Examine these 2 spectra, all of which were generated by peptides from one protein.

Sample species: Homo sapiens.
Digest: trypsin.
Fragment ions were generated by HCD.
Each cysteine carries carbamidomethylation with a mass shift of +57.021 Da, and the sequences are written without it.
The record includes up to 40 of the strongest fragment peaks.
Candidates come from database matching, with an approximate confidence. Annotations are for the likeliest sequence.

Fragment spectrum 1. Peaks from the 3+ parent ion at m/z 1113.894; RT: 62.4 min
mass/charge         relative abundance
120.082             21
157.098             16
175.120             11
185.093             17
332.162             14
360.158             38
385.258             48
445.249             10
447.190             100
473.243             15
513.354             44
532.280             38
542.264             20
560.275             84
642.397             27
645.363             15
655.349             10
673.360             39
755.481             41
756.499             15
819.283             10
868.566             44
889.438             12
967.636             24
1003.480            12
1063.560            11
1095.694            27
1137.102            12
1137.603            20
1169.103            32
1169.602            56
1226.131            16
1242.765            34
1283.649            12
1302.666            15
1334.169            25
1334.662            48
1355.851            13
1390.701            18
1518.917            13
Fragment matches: 175.12 y1; 385.26 y3; 513.35 y4; 642.40 y5; 755.48 y6; 868.57 y7; 967.64 y8; 1095.69 y9; 1242.77 y10; 1355.85 y11; 1518.92 y12; 1169.10 y19²⁺; 1226.13 y20²⁺; 1334.17 y22²⁺; 1390.70 y23²⁺; 185.09 b2; 332.16 b3; 447.19 b4; 560.28 b5; 673.36 b6; 889.44 b8; 1003.48 b9; 1137.10 y19-CH4SO²⁺; 542.26 b5-H2O; 655.35 b6-H2O; 157.10 a2; 532.28 a5; 645.36 a6; 360.16 int PFD; 473.24 int PFDI; 120.08 imm F; 1137.60 y19-CH4SO²⁺ isotope; 1169.60 y19²⁺ isotope; 1334.66 y22²⁺ isotope
Candidates, best first:
* SPFDIITDNPDM(+15.99)NTEDYLFQVILEKPIR | 99%

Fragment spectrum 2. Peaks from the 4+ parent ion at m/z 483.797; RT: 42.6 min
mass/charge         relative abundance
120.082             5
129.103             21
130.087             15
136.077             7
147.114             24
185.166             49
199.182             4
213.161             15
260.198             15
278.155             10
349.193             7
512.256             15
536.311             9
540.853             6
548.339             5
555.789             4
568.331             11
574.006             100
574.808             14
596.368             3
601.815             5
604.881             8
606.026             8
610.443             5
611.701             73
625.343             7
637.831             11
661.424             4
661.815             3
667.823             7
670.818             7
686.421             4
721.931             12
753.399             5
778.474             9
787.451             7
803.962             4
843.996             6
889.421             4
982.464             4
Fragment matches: 147.11 y1; 278.16 y2; 349.19 y3; 512.26 y4; 625.34 y5; 753.40 y6; 982.46 y8; 555.79 y9²⁺; 803.96 y13²⁺; 536.31 y13³⁺; 574.01 y14³⁺; 611.70 y15³⁺; 213.16 b2; 129.10 y1-H2O; 130.09 y1-NH3; 185.17 a2; 136.08 imm Y
Candidates, best first:
* VLLVRLKKNDQIYAMK | 99%

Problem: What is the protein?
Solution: Protein kinase C zeta type (PRKCZ, Q05513).

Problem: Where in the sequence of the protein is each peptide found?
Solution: VLLVRLKKNDQIYAMK (266-281), SPFDIITDNPDMNTEDYLFQVILEKPIR (449-476).

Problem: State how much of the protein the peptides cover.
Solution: 44 of 592 residues; coverage 7%.